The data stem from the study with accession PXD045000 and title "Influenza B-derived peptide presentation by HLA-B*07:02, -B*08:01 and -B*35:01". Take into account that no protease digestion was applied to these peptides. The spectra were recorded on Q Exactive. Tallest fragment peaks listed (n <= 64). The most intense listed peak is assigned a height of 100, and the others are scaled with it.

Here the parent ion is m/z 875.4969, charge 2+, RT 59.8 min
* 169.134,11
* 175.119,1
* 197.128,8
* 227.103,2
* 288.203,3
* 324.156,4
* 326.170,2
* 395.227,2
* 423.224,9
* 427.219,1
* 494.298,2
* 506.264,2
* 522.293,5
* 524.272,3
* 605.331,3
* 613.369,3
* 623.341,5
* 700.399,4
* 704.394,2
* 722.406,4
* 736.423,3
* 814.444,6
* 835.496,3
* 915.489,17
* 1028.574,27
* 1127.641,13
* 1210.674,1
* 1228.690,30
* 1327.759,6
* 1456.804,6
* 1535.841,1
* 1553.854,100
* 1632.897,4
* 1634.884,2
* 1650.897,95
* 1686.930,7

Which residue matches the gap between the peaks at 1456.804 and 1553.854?
Difference 97.050, in line with proline (P) (residue mass 97.053).

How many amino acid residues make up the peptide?
It contains 16 residues.

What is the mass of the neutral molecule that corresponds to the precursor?
First m/z − 1.00728, then × 2: 1748.979 Da.

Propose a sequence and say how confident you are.
VPPEVTVLTNSPVELR 0.99

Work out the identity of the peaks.
y14 at 1553.854, y15 at 1650.897, y11 at 1228.690, y9 at 1028.574, y8 at 915.489, y10 at 1127.641, a2 at 169.134, b4 at 423.224, b2 at 197.128, y12 at 1327.759, y7 at 814.444, y13 at 1456.804, b5 at 522.293, b6 at 623.341, internal PPE at 324.156, y15-H2O at 1632.897, y6 at 700.399, b7 at 722.406, internal PPEVT at 524.272, y2 at 288.203, b6-H2O at 605.331, b8 at 835.496, y5 at 613.369, internal PEV at 326.170, a4 at 395.227, a5 at 494.298, b7-H2O at 704.394, internal PE at 227.103, y14-H2O at 1535.841, y11-H2O at 1210.674, y1 at 175.119, internal PEVT at 427.219

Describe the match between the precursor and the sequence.
Against the calculated m/z of 875.4909, the error is +6.9 ppm.

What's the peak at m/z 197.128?
Assignment for m/z 197.128: b2, i.e. the first 2 residues (VP), charge 1+.

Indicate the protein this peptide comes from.
HLA class II histocompatibility antigen, DR alpha chain (HLA-DRA, P01903), residues 110 to 125.